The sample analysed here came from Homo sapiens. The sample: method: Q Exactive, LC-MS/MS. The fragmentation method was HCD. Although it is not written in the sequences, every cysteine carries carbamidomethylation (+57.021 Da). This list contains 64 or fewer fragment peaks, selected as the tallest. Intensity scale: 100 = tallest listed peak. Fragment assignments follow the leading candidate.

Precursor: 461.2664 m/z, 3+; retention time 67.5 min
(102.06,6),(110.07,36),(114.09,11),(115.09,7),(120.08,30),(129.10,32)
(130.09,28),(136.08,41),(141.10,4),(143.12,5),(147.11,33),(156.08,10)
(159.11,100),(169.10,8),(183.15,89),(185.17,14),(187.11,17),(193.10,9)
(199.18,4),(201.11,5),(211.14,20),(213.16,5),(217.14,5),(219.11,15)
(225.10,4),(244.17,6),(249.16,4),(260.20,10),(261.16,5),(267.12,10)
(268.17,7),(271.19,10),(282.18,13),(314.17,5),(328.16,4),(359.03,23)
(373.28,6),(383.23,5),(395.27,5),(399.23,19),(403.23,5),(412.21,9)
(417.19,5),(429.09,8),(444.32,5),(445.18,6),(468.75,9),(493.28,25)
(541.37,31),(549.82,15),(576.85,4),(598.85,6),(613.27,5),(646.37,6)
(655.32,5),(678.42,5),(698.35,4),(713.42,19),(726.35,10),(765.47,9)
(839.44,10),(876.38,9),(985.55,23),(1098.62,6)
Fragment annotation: y1 +K = 147.11, y2 +L = 260.20, y3 +L = 373.28, y4 +A = 444.32, y5 +P = 541.37, y5^2 = 271.19, y6 +H = 678.42, y7 +S = 765.47, y7^2 = 383.23, y9 +GY = 985.55, y9^2 = 493.28, y10 +I = 1098.62, y10^2 = 549.82, y11^3 +P = 399.23, b2 +SV = 187.11, y1-H2O = 129.10, y1-NH3 = 130.09, b2-H2O = 169.10, b8-H2O^2 = 412.21, a2 = 159.11, int(PI-CO) = 183.15, int(PI) = 211.14, int(SH) = 225.10, int(PIG) = 268.17, int(PAL) = 282.18, int(PALL) = 395.27, int(GYSH) = 445.18, int(PIGYSH) = 655.32, imm. H = 110.07, imm. Y = 136.08
Proposed peptide: SVPIGYSHPALLK, 0.99
Modifications: none | Explained intensity: 69% | Backbone bonds with an ion: 10 of 12 | Organism: Homo sapiens | Observed mass: 1380.777 Da | Order taken from the database: S1-V2, G5-Y6